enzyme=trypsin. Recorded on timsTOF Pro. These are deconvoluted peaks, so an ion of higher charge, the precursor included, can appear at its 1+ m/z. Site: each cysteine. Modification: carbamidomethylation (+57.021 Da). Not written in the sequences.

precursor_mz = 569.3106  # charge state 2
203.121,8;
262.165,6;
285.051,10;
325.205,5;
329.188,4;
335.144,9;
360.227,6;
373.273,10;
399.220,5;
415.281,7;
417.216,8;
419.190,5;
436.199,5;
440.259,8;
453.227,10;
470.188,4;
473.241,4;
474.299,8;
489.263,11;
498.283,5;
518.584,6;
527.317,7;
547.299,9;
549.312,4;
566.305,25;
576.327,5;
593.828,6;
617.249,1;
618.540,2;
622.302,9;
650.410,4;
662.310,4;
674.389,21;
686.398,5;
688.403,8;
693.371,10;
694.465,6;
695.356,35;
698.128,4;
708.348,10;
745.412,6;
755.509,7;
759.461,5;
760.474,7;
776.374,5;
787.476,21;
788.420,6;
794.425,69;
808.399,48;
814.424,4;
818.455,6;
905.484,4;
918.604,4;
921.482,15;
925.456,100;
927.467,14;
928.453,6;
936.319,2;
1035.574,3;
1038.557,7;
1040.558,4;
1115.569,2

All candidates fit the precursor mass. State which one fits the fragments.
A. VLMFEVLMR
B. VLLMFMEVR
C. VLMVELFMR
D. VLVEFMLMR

Candidate C, VLMVELFMR.

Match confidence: very high, 99%
Fragment assignments:
  436.20 y3-NH3
  453.23 y3
  473.24 int LMVE
  566.31 y4
  695.36 y5
  794.43 y6
  925.46 y7
  1038.56 y8